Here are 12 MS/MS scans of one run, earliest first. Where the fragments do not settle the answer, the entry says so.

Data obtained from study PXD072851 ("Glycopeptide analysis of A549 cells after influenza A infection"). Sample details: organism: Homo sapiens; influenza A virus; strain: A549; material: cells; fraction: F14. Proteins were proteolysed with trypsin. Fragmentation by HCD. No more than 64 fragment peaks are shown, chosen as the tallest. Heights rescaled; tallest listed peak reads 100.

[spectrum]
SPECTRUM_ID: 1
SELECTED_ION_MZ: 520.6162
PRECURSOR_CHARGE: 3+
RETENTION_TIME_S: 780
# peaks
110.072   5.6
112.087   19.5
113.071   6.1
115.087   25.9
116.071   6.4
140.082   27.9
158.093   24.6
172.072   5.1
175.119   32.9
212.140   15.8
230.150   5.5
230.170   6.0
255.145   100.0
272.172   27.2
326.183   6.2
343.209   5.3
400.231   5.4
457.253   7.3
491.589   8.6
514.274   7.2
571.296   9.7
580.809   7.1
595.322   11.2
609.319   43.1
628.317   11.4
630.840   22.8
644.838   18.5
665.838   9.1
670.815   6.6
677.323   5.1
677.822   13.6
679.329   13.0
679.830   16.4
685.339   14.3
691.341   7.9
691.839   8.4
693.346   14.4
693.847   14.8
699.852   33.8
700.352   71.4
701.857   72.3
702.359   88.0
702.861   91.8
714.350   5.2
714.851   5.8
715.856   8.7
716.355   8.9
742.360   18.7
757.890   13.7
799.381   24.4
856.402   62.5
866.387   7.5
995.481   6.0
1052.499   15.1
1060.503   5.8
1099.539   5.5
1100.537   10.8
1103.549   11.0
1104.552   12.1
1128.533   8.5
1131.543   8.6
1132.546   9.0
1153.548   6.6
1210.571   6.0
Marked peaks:
immonium R-NH3 112.09
y1-NH3 158.09
int(GGG) 172.07
y1 175.12
y2-NH3 255.15
y2 272.17
y3-NH3 326.18
y3 343.21
y4 400.23
y5 457.25
y6 514.27
y7 571.30
b12^2 580.81
b13^2 609.32
y8 628.32
b14^2 644.84
y9 685.34
y10 742.36
y11 799.38
y12 856.40
Proposed sequence: (tmtpro)-GTGR(me2)GGGGGGGGGAPR (confidence 0.75)

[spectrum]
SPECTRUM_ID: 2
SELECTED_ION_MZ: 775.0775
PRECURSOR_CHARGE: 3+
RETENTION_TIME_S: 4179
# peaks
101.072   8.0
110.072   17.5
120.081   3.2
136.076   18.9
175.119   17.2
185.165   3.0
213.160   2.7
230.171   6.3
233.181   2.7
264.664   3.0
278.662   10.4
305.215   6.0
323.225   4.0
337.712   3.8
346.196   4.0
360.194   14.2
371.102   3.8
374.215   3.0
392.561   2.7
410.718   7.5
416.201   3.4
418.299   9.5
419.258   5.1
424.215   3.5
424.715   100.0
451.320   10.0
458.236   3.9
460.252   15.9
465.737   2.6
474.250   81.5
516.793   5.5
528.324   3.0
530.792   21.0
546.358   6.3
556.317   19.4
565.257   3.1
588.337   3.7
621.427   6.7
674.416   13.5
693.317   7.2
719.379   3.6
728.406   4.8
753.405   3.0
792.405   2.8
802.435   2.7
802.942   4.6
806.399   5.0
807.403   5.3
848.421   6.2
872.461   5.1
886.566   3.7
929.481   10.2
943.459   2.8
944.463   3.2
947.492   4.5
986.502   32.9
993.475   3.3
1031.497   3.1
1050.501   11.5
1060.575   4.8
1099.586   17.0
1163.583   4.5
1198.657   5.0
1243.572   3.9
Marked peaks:
immonium H 110.07
immonium Y 136.08
y1 175.12
int(VL-CO) 185.17
int(VL) 213.16
b2^2 278.66
whole tag 305.22
b3^2 360.19
b4-NH3^2 416.20
b1 419.26
b4^2 424.72
b5-NH3^2 465.74
b5^2 474.25
a2 528.32
b6^2 530.79
b2 556.32
b3 719.38
y8-CH4SO 728.41
y8 792.41
y17^2 802.44
y17^2 M+1 802.94
b4 848.42
y10-CH4SO 872.46
b5-H2O 929.48
b5 947.49
y12-CH4SO 986.50
y11 993.48
y12 1050.50
b6 1060.58
y13-CH4SO 1099.59
y13 1163.58
y14-CH4SO 1198.66
Proposed sequence: (tmtpro)-NHYEVLVLGGGSGGITM(ox)AAR selected as M+1 (confidence 0.99)

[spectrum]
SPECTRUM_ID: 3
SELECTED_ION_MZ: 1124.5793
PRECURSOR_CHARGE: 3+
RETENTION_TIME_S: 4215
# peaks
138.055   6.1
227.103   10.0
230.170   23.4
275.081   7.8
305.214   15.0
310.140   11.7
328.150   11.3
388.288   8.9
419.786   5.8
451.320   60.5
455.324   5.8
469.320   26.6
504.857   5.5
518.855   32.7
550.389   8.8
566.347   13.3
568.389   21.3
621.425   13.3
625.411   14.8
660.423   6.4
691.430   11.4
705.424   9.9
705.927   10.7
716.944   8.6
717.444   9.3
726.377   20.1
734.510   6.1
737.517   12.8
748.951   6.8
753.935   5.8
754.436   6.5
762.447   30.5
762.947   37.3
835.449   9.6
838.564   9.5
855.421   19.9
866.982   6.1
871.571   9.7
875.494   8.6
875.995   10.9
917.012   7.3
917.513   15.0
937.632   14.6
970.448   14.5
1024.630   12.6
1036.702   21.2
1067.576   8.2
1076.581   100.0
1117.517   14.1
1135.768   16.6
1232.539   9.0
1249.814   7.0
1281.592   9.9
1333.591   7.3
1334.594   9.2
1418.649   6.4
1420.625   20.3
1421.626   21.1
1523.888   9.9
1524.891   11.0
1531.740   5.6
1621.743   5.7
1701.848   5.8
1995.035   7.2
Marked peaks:
int(PE) 227.10
int(NC(cam)) 275.08
whole tag 305.21
int(PET-H2O) 310.14
int(PET) 328.15
b2^2 419.79
y1 451.32
b3^2 469.32
b4^2 518.86
y2 566.35
b5^2 568.39
b6^2 625.41
b7^2 705.42
b7^2 M+1 705.93
y3 726.38
b1 737.52
b8-NH3^2 753.94
b8-NH3^2 M+1 754.44
b8^2 762.45
b8^2 M+1 762.95
b2 838.56
y4 855.42
b10-NH3^2 866.98
b10^2 875.49
b10^2 M+1 876.00
b11-H2O^2 917.01
b11-NH3^2 917.51
b3 937.63
y5 970.45
b4 1036.70
y6 1117.52
b5 1135.77
y7 1232.54
b6 1249.81
y8 1333.59
y8 M+1 1334.59
y9 1420.63
y9 M+1 1421.63
b8 1523.89
b8 M+1 1524.89
Proposed sequence: (tmtpro)-K(tmtpro)TVVVNC(cam)NPETVSTDFDEC(cam)DK(tmtpro) selected as M+2 (confidence 0.99)

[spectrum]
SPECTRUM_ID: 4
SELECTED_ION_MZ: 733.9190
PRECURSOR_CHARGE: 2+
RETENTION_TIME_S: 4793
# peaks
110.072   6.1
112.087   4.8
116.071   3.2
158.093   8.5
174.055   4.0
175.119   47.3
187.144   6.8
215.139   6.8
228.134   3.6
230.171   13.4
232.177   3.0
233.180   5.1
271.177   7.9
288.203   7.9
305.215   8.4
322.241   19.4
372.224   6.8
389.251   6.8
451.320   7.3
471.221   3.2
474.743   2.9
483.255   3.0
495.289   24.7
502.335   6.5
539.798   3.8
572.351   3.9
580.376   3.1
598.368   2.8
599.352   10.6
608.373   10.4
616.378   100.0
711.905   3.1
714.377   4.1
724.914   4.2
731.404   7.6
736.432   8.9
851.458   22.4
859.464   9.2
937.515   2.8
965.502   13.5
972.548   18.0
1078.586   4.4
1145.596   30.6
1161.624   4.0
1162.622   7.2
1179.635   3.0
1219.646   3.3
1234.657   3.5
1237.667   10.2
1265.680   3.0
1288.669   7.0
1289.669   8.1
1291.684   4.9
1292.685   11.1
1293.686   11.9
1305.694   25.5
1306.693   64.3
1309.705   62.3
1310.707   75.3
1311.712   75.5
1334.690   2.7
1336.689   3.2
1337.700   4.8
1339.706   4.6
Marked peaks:
immonium R-NH3 112.09
y1-NH3 158.09
y1 175.12
y2-NH3 271.18
y2 288.20
whole tag 305.22
y3-NH3 372.22
y3 389.25
int(LQDN) 471.22
b1 495.29
y4 502.34
a2 580.38
y5-H2O 598.37
y5-NH3 599.35
b2 608.37
y5 616.38
y6-NH3 714.38
prec-H2O^2 724.91
y6 731.40
b3 736.43
b4 851.46
y7 859.46
b5 965.50
y8 972.55
b6 1078.59
b7-H2O 1161.62
b7 1179.64
Proposed sequence: (tmtpro)-W(kyn)LQDNLTLR (confidence 0.90)

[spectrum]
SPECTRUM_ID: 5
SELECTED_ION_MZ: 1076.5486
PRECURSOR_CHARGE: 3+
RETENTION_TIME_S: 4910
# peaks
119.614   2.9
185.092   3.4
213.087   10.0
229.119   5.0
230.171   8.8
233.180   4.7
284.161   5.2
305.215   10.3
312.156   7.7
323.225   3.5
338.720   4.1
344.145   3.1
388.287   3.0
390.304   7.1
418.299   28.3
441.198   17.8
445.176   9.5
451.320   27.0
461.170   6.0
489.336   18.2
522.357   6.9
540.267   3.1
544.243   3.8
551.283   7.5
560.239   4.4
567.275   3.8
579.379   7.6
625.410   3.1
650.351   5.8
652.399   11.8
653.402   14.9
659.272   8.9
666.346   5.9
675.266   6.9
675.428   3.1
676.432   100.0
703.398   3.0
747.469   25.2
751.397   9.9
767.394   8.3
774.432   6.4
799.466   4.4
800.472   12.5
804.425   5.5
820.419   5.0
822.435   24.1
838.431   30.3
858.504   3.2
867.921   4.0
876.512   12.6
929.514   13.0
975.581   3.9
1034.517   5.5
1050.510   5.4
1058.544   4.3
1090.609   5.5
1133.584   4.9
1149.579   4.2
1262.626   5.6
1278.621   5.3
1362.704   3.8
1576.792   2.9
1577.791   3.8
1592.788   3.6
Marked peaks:
int(PS) 185.09
int(PD) 213.09
int(VE) 229.12
whole tag 305.22
int(PDV) 312.16
y4^2 338.72
int(DVE) 344.15
int(PDVE) 441.20
y1 451.32
int(PSM(ox)E) 461.17
y2 522.36
int(PDVEV) 540.27
b2 551.28
int(PSM(ox)EV) 560.24
y3 579.38
b3 650.35
int(PSM(ox)EVD) 675.27
y4 676.43
y5 747.47
b4 751.40
b5-H2O 804.43
b5 822.44
y6-H2O 858.50
y6 876.51
y7 975.58
b7 1034.52
y8 1090.61
b8 1133.58
b9 1262.63
b12 1576.79
b12 M+1 1577.79
Proposed sequence: (tmtpro)-MDVTAPDVEVSQPSM(ox)EVDVEAPGAK(tmtpro) selected as M+2 (confidence 0.75); or (tmtpro)-M(ox)DVTAPDVEVSQPSMEVDVEAPGAK(tmtpro) selected as M+2 (confidence 0.20)
Same sequence; the site is what is uncertain.

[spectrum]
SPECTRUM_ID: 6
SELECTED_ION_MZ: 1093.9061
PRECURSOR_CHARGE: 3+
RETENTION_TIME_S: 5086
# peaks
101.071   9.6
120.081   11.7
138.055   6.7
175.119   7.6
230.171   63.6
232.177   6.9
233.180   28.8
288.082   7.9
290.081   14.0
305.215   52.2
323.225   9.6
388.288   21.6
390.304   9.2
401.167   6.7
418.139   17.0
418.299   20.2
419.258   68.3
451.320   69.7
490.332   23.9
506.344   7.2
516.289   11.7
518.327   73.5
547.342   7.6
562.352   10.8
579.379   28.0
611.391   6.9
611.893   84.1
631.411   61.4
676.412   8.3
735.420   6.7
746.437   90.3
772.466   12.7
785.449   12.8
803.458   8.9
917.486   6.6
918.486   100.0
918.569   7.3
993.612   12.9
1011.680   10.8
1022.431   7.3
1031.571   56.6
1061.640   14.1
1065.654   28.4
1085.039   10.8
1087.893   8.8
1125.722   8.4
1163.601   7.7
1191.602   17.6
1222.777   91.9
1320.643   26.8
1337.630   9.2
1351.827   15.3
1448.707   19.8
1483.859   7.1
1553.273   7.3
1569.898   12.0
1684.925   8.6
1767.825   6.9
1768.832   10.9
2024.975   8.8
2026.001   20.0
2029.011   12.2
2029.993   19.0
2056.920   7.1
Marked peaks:
immonium Q 101.07
immonium F 120.08
int(DGD) 288.08
int(C(cam)E) 290.08
whole tag 305.22
int(IDGD) 401.17
int(C(cam)EQ) 418.14
b1 419.26
y1 451.32
a2 490.33
y3^2 506.34
b2 518.33
y2-NH3 562.35
y2 579.38
y5^2 611.89
b3 631.41
y6^2 676.41
b4 746.44
int(PNK(tmtpro)Q) 772.47
y8^2 785.45
b5 803.46
b6 918.49
y3 1011.68
b7 1031.57
prec-NH3^3 1087.89
y4 1125.72
a8 1163.60
b8 1191.60
y5 1222.78
b9 1320.64
y6 1351.83
b10 1448.71
y8 1569.90
b15 2056.92
Proposed sequence: (tmtpro)-NVIDGDLC(cam)EQFNSMEPNK(tmtpro)QK(tmtpro) selected as M+1 (confidence 0.70); or (tmtpro)-NVIDGDLC(cam)EQFN(deam)SMEPNK(tmtpro)QK(tmtpro) (confidence 0.25)
The 1 Da shift has two readings: isotope or deamidation.

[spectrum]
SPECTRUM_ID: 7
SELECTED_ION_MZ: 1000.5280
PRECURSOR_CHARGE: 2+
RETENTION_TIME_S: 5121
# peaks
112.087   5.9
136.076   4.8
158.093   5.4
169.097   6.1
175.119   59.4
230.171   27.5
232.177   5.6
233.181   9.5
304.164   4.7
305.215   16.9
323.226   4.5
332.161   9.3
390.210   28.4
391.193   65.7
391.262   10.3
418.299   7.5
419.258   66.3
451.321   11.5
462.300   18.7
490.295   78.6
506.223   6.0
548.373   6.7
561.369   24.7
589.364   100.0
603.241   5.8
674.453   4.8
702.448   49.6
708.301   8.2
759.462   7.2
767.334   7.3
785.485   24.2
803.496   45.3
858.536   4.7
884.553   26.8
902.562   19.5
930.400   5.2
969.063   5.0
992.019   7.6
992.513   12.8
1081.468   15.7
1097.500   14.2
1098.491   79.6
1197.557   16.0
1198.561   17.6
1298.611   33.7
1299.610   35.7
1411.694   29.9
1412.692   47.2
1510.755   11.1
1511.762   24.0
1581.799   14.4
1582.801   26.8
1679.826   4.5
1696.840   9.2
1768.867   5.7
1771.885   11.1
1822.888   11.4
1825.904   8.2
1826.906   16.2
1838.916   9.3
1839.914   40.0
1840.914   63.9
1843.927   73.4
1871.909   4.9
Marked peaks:
immonium R-NH3 112.09
immonium Y 136.08
y1-NH3 158.09
int(PA) 169.10
y1 175.12
y2 304.16
whole tag 305.22
int(PAY) 332.16
y3 391.19
a1 391.26
b1 419.26
a2 462.30
b2 490.30
y4 506.22
a3 561.37
b3 589.36
y5-NH3 603.24
a4 674.45
b4 702.45
int(PAYFND) 708.30
y6 767.33
b5-H2O 785.49
b5 803.50
b6-H2O 884.55
b6 902.56
y7 930.40
prec-NH3^2 992.02
prec-NH3^2 M+1 992.51
y9-NH3 1081.47
y9 1098.49
y10 1197.56
y10 M+1 1198.56
y11 1298.61
y11 M+1 1299.61
y12 1411.69
y12 M+1 1412.69
y13 1510.76
y14 1581.80
y14 M+1 1582.80
Proposed sequence: (tmtpro)-NAVITVPAYFNDSQ(deam)R (confidence 0.99)

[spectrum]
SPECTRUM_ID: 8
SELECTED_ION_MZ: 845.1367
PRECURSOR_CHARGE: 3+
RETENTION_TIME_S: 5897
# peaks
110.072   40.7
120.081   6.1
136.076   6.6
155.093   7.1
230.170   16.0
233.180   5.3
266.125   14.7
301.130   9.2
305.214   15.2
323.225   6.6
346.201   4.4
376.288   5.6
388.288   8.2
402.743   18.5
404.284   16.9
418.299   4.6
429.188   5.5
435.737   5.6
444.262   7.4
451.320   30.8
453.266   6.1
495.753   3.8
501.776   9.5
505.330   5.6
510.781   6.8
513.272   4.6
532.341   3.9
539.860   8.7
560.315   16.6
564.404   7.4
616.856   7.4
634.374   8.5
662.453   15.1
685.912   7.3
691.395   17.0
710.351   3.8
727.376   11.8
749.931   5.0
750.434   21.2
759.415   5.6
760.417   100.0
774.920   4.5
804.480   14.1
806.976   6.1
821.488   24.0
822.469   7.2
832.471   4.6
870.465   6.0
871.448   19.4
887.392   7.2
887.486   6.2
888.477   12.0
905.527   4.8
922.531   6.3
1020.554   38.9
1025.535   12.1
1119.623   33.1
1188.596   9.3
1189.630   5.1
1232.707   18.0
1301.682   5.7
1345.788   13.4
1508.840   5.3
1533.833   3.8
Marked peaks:
immonium H 110.07
immonium Y 136.08
int(HQ) 266.13
int(YH) 301.13
whole tag 305.21
a1 376.29
b1 404.28
int(YHQ) 429.19
y5-H2O^2 435.74
y1 451.32
b2 505.33
y6^2 513.27
b3 634.37
b4 691.40
y4 760.42
b5 804.48
y5-H2O 870.47
y5-NH3 871.45
b13^2 887.49
y5 888.48
b6 905.53
b7 1020.55
y6 1025.54
b8 1119.62
y7 1188.60
b9 1232.71
y8 1301.68
b10 1345.79
Proposed sequence: (tmtpro)-VTEGLTDVILYHQPD(-h2o)DK(tmtpro) (confidence 0.45); or (tmtpro)-VTEGLTDVILYHQPDD(-h2o)K(tmtpro) (confidence 0.45)
Same sequence; the site is what is uncertain.

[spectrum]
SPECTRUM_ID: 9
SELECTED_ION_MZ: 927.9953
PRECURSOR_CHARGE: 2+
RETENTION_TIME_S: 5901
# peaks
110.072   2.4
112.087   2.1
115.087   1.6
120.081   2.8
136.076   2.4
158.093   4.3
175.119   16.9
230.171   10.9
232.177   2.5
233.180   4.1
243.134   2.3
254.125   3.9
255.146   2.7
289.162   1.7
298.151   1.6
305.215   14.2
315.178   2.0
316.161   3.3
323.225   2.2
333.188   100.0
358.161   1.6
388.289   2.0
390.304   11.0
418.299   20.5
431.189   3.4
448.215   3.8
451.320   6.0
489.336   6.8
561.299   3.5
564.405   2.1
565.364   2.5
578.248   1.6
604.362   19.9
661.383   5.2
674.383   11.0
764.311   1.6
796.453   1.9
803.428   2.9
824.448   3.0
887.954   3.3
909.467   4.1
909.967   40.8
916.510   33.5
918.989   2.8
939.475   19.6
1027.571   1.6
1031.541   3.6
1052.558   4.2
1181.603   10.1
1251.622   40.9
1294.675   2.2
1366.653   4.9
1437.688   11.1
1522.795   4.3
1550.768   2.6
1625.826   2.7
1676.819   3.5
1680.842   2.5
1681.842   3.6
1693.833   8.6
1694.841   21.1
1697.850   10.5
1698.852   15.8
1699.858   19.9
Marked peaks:
immonium R-NH3 112.09
immonium Y 136.08
y1-NH3 158.09
y1 175.12
int(LE) 243.13
whole tag 305.22
y3-H2O 315.18
y3-NH3 316.16
y3 333.19
int(DLE) 358.16
a1 390.30
b1 418.30
y4-NH3 431.19
y4 448.22
b2 489.34
y5 561.30
b3 604.36
b4 661.38
y6 674.38
a5 796.45
y7 803.43
b5 824.45
y8 916.51
prec-H2O^2 918.99
b6 939.48
y9 1031.54
b7 1052.56
b8 1181.60
y11 1251.62
b9 1294.68
y12 1366.65
y13 1437.69
b11 1522.80
Proposed sequence: (tmtpro)-LADGYDLEILDGTR (confidence 0.99)

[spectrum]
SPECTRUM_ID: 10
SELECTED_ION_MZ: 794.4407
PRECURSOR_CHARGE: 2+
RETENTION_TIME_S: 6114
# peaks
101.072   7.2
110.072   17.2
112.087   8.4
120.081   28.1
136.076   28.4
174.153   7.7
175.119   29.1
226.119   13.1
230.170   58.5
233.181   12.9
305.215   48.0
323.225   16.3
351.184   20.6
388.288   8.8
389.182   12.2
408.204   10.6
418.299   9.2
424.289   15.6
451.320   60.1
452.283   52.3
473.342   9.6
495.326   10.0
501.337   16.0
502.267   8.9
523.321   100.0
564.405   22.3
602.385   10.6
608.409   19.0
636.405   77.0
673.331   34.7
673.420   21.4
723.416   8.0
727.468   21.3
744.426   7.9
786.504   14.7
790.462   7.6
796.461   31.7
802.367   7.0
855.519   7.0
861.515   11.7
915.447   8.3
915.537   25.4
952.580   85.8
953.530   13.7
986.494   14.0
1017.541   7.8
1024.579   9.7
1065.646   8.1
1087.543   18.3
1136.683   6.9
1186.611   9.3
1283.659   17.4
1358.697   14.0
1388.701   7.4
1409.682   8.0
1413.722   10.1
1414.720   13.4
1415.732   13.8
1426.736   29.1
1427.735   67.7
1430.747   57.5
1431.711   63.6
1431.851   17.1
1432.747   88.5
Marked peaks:
immonium R-NH3 112.09
immonium F 120.08
immonium Y 136.08
y1 175.12
whole tag 305.22
a2 473.34
b2 501.34
b3 602.39
y5 673.33
b4 673.42
b5 786.50
y6 802.37
y8 986.49
y9 1087.54
y10 1186.61
Proposed sequence: (tmtpro)-PVTALEYTFSR (confidence 0.95)

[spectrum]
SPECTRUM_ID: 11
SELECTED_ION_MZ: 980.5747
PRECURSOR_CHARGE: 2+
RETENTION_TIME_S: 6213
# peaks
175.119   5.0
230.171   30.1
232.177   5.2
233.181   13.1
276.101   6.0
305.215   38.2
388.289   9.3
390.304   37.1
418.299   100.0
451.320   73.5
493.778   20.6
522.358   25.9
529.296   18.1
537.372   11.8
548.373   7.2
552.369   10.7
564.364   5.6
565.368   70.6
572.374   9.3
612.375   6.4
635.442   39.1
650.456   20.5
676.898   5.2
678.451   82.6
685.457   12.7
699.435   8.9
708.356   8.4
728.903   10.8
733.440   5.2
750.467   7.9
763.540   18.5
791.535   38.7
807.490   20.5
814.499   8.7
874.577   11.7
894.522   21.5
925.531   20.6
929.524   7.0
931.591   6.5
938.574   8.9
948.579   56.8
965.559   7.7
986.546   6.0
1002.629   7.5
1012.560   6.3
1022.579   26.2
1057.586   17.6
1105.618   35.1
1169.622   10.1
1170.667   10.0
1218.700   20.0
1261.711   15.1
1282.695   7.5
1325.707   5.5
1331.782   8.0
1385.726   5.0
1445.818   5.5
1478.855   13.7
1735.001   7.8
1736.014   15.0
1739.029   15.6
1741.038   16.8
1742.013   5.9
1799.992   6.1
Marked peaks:
int(M(ox)GA) 276.10
whole tag 305.22
a1 390.30
b1 418.30
y1 451.32
y2 522.36
a2 537.37
b2 565.37
y3 635.44
a3 650.46
b3 678.45
y4-NH3 733.44
y4 750.47
a4 763.54
b4 791.54
y5 807.49
b5-CH4SO 874.58
y6 894.52
b6-CH4SO 931.59
b5 938.57
prec-CH4SO^2 948.58
y7 965.56
b7-CH4SO 1002.63
y8 1022.58
y9-CH4SO 1105.62
y9 1169.62
y10-CH4SO 1218.70
b10-CH4SO 1261.71
y10 1282.70
b10 1325.71
y11-CH4SO 1331.78
y12-CH4SO 1478.86
Proposed sequence: (tmtpro)-IFIIM(ox)GASGDLAK(tmtpro) (confidence 0.99)

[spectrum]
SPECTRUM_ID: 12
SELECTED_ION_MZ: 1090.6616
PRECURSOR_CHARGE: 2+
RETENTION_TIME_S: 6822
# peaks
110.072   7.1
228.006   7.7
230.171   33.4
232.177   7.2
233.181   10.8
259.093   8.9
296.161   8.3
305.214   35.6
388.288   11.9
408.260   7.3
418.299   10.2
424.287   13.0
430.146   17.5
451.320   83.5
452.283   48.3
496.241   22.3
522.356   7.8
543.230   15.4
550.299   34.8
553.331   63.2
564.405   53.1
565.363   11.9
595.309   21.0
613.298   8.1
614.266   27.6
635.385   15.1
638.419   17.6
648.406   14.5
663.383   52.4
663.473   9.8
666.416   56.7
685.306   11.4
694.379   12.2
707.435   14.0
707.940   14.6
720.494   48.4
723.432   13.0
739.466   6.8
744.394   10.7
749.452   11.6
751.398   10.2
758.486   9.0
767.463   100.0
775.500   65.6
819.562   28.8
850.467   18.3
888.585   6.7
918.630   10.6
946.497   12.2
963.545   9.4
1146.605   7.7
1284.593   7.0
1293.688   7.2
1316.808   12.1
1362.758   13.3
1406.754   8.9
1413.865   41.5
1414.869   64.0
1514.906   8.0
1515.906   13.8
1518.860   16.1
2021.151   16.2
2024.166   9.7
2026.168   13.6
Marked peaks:
int(TPP) 296.16
whole tag 305.21
a1 424.29
y1 451.32
b1 452.28
int(PPTAQ(deam)) 496.24
b2 553.33
y2 564.41
int(PPTAQ(deam)V) 595.31
a3 638.42
b3-H2O 648.41
y3 663.47
b3 666.42
y11^2 707.44
y11^2 M+1 707.94
y4 720.49
a4 739.47
b4-H2O 749.45
b4 767.46
y5 819.56
y6 918.63
y10 1316.81
y11 1413.87
y11 M+1 1414.87
y12 1514.91
y12 M+1 1515.91
Proposed sequence: (tmtpro)-FTITPPTAQ(deam)VVGVLK(tmtpro) (confidence 0.90)